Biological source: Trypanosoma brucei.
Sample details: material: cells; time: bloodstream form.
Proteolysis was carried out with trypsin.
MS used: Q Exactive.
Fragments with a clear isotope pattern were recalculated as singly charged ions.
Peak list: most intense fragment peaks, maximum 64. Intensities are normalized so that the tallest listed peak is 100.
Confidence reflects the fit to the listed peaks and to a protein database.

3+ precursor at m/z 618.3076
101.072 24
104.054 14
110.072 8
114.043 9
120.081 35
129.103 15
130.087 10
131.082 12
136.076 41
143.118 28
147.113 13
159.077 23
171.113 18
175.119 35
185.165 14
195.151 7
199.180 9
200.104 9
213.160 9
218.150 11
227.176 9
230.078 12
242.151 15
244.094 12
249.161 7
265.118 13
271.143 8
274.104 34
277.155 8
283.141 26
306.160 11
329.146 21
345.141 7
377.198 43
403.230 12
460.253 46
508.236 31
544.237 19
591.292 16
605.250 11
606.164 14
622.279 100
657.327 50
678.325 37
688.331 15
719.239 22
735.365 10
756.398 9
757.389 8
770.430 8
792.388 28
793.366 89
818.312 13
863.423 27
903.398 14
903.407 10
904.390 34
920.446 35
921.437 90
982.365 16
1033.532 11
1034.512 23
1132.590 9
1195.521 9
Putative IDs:
* NS(fo)VLTYLLQDSMGGQAK (low)
* (fo)-NSVLTYLLQDSMGGQAK (low)
Positional isomers that this scan does not fully resolve.
Peak identities for the leading candidate: 101.072: imm Q, 104.054: imm M, 129.103: y1-H2O, 130.087: y1-NH3, 136.076: imm Y, 147.113: y1, 218.150: y2, 230.078: b2, 329.146: b3, 403.230: y4, 460.253: y5, 591.292: y6, 678.325: y7, 688.331: b6-H2O, 903.398: y9-H2O, 904.390: y9-NH3